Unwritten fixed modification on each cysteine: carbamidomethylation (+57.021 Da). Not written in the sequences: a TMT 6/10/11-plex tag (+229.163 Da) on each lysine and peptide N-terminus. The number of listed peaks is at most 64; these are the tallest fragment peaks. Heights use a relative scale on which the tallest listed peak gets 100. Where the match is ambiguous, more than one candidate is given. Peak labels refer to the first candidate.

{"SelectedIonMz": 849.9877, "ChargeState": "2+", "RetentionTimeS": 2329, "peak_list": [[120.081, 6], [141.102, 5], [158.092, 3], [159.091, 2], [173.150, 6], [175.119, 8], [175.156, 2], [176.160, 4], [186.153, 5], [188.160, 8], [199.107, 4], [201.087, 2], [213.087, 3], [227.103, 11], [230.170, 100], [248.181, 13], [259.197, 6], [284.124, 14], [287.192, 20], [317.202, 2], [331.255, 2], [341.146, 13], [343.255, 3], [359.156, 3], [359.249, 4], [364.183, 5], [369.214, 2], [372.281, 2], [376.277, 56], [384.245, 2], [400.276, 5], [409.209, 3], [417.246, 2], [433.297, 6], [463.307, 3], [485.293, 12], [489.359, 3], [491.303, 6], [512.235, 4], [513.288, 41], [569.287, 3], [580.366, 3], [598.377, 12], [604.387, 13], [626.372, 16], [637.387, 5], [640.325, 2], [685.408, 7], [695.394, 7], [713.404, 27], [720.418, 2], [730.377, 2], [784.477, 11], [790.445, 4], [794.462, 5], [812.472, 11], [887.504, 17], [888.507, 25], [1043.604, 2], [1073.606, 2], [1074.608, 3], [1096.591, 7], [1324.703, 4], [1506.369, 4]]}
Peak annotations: 376.277 y1 +K; 491.303 y2 +D; 604.387 y3 +L; 790.445 y5 +AD; 887.504 y6 +P; 1073.606 y8 +SV; 287.192 b1 +G; 384.245 b2 +P; 513.288 b3 +E; 626.372 b4 +I; 713.404 b5 +S; 812.472 b6 +V; 359.249 y1-NH3; 695.394 b5-H2O; 794.462 b6-H2O; 259.197 a1; 485.293 a3; 598.377 a4; 685.408 a5; 784.477 a6; 199.107 internal PE-CO; 227.103 internal PE; 284.124 internal PAD; 512.235 internal PADLD; 230.170 cleaved tag
Sequence: GPEISVPADLDK - confident
Modifications: only the fixed ones
Elemental formula: C70[13C]8H129N15[15N]2O24
Calculated mass: 1697.9605 Da
Share of listed intensity explained: 69%
Backbone bonds with an ion: 10 of 11
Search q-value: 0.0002
Species: Rattus norvegicus
Order taken from the database: A8-D9

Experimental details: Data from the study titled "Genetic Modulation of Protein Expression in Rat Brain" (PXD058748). The sample was prepared from Rattus norvegicus. Peptides were produced with trypsin as the protease. The mass spectrometer used was Orbitrap Fusion, with HCD as the fragmentation method.